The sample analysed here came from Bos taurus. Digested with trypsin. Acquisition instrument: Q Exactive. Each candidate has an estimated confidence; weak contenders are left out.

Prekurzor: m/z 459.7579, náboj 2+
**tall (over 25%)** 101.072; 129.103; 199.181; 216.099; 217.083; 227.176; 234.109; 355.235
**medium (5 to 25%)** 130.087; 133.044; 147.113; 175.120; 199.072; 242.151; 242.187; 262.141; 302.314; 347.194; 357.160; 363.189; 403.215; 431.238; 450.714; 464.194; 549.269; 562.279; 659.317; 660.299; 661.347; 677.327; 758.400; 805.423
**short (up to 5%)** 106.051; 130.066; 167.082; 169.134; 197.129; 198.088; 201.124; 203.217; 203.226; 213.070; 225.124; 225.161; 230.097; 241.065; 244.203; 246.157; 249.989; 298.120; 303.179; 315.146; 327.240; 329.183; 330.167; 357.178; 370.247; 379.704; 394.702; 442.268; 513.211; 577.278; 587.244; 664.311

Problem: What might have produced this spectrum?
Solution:
  LKQWTDK	0.99

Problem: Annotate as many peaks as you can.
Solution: y(1)-H2O = 129.10, Imm-Q = 101.07, y(5) = 677.33, y(5)-NH3 = 660.30, y(6)^2 = 403.22, y(4) = 549.27, y(5)-H2O = 659.32, y(6) = 805.42, y(1) = 147.11, b(2) = 242.19, y(3) = 363.19, y(2) = 262.14, y(1)-NH3 = 130.09, b(3) = 370.25, b(2)-NH3 = 225.16, y(6)-NH3^2 = 394.70

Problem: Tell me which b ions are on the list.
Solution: b2 and b3.

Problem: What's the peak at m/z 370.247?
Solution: The identity of the m/z 370.247 peak is b(3): the first 3 residues (LKQ), charge 1+.

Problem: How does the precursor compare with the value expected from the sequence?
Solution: The calculated m/z equals 459.7558; accordingly, the error equals +4.5 ppm.

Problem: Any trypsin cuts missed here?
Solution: Uncut after K2; total 1.